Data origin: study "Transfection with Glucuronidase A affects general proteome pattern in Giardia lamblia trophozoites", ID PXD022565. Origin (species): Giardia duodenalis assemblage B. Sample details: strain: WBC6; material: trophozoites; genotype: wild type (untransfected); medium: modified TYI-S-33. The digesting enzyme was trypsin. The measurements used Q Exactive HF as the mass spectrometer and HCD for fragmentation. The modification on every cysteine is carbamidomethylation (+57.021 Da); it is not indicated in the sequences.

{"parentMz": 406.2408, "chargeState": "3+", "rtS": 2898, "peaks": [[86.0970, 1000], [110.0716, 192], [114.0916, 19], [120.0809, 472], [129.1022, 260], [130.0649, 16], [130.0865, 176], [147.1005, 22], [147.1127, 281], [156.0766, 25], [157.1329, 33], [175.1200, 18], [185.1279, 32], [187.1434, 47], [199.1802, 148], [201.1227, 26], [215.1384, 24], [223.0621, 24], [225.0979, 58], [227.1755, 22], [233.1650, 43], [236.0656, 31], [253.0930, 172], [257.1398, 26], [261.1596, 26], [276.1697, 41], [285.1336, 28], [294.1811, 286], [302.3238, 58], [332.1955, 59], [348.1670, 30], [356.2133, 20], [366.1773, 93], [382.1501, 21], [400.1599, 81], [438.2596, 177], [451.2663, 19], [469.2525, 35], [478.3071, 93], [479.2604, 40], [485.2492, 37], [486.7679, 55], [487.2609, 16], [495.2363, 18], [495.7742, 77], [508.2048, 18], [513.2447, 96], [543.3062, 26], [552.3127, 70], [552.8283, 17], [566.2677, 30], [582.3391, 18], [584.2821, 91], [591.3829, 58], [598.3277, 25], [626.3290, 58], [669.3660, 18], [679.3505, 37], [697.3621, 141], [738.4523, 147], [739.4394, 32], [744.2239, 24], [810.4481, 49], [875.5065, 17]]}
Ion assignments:
- 147.1127: y1
- 294.1811: y2
- 478.3071: y4
- 591.3829: y5
- 738.4523: y6
- 875.5065: y7
- 438.2596: y7 2+
- 495.7742: y8 2+
- 552.3127: y9 2+
- 227.1755: b2
- 479.2604: b4
- 626.3290: b5
- 810.4481: b7
- 129.1022: y1-H2O
- 130.0865: y1-NH3
- 276.1697: y2-H2O
- 486.7679: y8-H2O 2+
- 487.2609: y8-NH3 2+
- 543.3062: y9-H2O 2+
- 199.1802: a2
- 451.2663: a4
- 157.1329: internal IA-CO
- 185.1279: internal IA
- 225.0979: internal DH-CO
- 233.1650: internal FI-CO
- 253.0930: internal DH
- 257.1398: internal HF-CO
- 261.1596: internal FI
- 285.1336: internal HF
- 332.1955: internal FIA
- 366.1773: internal LDH
- 400.1599: internal DHF
- 469.2525: internal HFIA
- 513.2447: internal LDHF
- 86.0970: Imm-L/I
- 110.0716: Imm-H
- 120.0809: Imm-F
Plausible peptides:
- LLDHFIAIFK: 0.99
Modifications: none
Elemental formula: C61H93N13O13
Mass error: -0.8 ppm
Intensity explained: 84%
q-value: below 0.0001
Taxon: Giardia duodenalis
Observed mass: 1215.701 Da